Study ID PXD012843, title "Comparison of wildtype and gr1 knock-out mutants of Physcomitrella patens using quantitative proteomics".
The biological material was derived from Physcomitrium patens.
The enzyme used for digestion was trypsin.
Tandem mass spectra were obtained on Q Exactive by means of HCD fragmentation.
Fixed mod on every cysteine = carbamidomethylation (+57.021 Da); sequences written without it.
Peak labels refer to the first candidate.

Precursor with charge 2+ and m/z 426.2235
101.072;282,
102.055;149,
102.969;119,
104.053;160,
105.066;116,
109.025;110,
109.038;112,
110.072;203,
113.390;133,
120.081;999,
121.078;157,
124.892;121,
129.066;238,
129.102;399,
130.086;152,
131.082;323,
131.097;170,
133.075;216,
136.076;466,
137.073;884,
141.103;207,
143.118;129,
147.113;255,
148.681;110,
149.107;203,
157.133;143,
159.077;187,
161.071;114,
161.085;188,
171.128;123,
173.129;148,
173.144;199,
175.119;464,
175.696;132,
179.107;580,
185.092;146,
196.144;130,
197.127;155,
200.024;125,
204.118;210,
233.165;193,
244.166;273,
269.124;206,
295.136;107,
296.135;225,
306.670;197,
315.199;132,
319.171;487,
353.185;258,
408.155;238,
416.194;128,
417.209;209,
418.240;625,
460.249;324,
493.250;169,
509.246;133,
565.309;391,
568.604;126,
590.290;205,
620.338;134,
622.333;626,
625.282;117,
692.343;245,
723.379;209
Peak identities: 175.119 y1, 319.171 y3, 418.240 y4, 565.309 y5, 622.333 y6, 723.379 y7, 129.066 b2, 590.290 b7, 353.185 y7-18^2, 269.124 b4-18, 416.194 b5-18, 101.072 a2, 120.081 imm(F)
Peptide: GATGFVGSR (99%)
Elemental formula: C36H58N12O12 | Monoisotopic mass: 850.4297 Da | Matched intensity: 33% | Bond coverage: 7 of 8 | Observed mass: 850.432 Da | Residues the ladder does not order: G1-A2